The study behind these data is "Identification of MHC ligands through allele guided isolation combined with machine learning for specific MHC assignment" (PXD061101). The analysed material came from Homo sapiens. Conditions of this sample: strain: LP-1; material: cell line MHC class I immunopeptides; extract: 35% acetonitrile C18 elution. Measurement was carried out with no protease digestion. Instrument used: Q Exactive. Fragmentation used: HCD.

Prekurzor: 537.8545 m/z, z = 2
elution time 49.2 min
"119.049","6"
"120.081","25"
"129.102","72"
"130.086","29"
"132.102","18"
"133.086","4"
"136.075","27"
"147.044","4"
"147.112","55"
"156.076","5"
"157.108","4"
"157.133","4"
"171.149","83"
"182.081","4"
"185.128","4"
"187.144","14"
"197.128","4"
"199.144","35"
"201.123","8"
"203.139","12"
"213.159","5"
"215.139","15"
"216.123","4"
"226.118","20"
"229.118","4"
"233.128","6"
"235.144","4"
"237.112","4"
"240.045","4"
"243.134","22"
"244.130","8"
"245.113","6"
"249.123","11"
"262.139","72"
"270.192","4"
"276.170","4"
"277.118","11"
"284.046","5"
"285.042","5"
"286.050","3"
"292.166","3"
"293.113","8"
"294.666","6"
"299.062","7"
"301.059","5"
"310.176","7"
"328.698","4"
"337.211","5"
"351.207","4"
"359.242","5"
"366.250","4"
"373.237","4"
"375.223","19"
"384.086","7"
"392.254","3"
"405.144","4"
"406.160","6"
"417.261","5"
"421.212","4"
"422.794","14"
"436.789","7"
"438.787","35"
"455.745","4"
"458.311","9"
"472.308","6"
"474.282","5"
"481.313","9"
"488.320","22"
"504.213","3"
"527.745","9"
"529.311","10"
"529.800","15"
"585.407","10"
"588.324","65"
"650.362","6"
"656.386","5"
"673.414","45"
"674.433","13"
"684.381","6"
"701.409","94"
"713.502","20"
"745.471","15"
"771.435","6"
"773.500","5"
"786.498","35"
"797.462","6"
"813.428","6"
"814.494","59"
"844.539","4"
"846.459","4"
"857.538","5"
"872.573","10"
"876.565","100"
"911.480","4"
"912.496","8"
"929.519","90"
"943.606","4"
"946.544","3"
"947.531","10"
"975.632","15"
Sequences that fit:
  VVYKRLIAL, 0.99
PTMs: none; Molecular formula: C52H91N13O11; Calculated mass: 1073.6961 Da; Precursor mass error: -1.5 ppm
What each peak is:
y1	132.102
Imm-Y	136.075
a2	171.149
y2-H2O	185.128
b2	199.144
y2	203.139
b7^2	436.789
y7^2	438.787
b8^2	472.308
y8^2	488.320
y5	585.407
y6	713.502
b7	872.573
y7	876.565
b8	943.606
y8	975.632